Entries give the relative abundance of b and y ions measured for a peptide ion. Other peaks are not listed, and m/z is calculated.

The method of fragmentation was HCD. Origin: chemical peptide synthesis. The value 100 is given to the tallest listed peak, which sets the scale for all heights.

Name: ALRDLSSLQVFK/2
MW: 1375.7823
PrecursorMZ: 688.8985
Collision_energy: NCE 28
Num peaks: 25
147.11 36 y1
185.13 2 b2
294.18 83 y2
341.23 6 b3
372.21 2 b7++
393.25 30 y3
428.75 8 b8++
456.26 7 b4
492.78 50 b9++
521.31 8 y4
542.31 21 b10++
569.34 4 b5
596.84 3 y10++
615.85 4 b11++
634.39 3 y5
656.37 7 b6
721.42 5 y6
743.40 17 b7
808.46 4 y7
856.49 35 b8
921.54 6 y8
984.55 85 b9
1036.57 9 y9
1083.62 100 b10
1230.68 39 b11

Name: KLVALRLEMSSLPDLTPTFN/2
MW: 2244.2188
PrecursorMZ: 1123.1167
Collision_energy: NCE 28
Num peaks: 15
133.06 7 y1
242.19 4 b2
280.13 8 y2
478.23 100 y4
579.28 20 y5
671.40 8 b12++
681.48 5 b6
777.44 11 b14++
833.98 11 b15++
884.51 41 b16++
904.44 31 y8
923.60 7 b8
983.56 6 b18++
1104.56 6 y10
1341.79 41 b12

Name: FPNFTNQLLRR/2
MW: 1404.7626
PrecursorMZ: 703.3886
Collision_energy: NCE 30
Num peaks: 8
175.12 100 y1
245.13 12 b2
359.17 20 b3
581.33 10 y9++
629.85 81 y10++
900.54 7 y7
1047.61 10 y8
1231.66 58 b10